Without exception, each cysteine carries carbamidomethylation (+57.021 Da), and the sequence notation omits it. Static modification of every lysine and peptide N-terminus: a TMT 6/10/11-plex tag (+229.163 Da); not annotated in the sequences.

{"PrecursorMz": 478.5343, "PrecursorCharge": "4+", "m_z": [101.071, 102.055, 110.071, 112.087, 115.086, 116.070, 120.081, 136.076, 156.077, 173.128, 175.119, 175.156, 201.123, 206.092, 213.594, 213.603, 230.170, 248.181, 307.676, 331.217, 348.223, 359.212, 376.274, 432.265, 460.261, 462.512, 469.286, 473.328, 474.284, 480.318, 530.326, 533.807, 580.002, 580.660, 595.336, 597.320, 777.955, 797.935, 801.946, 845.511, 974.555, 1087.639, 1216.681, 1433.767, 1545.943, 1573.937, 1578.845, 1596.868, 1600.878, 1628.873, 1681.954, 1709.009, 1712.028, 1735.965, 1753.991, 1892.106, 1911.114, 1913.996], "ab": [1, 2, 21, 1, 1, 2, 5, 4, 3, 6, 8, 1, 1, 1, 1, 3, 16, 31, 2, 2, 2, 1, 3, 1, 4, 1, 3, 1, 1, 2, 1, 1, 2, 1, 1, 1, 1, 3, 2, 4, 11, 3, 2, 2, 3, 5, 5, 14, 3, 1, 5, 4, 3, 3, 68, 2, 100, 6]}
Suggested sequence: EKEEIEKYR
Certainty: 90%
Molecular formula: C77[13C]12H146N17[15N]3O25 | Mass error: -0.0 ppm | Matched intensity: 43% | Measured neutral mass: 1910.108 Da | Order not shown by the fragments: K2-E3
Peak assignments: [(175.119, "y1"), (348.223, "y3(2+)"), (469.286, "y5(2+)"), (533.807, "y6(2+)"), (359.212, "b1"), (845.511, "b3"), (974.555, "b4"), (1087.639, "b5"), (1216.681, "b6"), (1573.937, "b7"), (331.217, "a1"), (1545.943, "a7"), (1911.114, "prec"), (102.055, "imm E"), (112.087, "imm R-17"), (136.076, "imm Y"), (230.170, "tag ion")]

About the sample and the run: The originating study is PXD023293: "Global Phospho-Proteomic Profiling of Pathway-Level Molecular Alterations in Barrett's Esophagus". The sample was sourced from Homo sapiens. The sample: material: esophageal biopsy; multiplexed: Barrett's esophagus, paired adjacent normal and non-Barrett's control biopsies. Digestion of the proteins employed trypsin. Acquisition was done on Q Exactive HF-X. Peaks come from MaxQuant's processed lists, in which most multiply charged fragments are given as 1+.